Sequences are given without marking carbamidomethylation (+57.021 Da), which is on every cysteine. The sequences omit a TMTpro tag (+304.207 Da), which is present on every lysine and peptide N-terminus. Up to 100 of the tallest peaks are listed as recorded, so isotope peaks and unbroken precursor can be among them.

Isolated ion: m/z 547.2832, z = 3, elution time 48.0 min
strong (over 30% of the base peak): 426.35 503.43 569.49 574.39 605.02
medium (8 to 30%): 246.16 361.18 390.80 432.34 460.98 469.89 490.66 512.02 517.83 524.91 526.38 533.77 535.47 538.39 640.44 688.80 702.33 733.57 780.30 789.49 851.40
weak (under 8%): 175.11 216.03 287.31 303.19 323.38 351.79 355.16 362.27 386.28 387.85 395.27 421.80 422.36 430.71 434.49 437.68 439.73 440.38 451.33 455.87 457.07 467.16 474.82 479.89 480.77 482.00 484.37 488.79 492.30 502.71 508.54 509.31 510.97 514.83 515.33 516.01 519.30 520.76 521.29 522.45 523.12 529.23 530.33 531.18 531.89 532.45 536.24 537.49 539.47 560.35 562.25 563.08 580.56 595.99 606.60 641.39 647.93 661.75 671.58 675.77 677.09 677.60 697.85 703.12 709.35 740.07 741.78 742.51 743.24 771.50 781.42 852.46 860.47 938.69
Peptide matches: {"QEFAASQAAADAR": "99%"}
Mass error: -0.5 ppm
Matched intensity: 65%
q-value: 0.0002
Measured neutral mass: 1638.828 Da
Identified fragments: b8^2 569.49, y5 503.43, b9^2 605.02, b5^2 426.35, y6 574.39, b6^2 469.89, y4 432.34, b4^2 390.80, b10^2 640.44, b7^2 533.77, b5 851.40, y3 361.18, b4 780.30, b7-H2O^2 524.91, y2 246.16, y8 789.49, b12^2 733.57, y7 702.33, b11-H2O^2 688.80, b6-H2O^2 460.98, y8^2 395.27, b2 562.25, y9^2 430.71, b3 709.35, y9 860.47, b5 M+1 852.46, y1 175.11, y7^2 351.79, b4 M+1 781.42, y3 M+1 362.27, b2 M+1 563.08

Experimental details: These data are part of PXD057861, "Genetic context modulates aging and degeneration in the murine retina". Species of origin: Mus musculus. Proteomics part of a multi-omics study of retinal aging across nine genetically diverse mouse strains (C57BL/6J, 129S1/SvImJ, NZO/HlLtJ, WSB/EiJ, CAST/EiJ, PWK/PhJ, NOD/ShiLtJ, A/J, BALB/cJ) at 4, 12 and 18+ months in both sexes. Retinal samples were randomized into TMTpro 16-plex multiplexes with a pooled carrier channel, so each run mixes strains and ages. The proteins had been digested by trypsin. The spectra come from Orbitrap Eclipse, and fragmentation was by CID. Fragment m/z values are accurate only to about 0.5.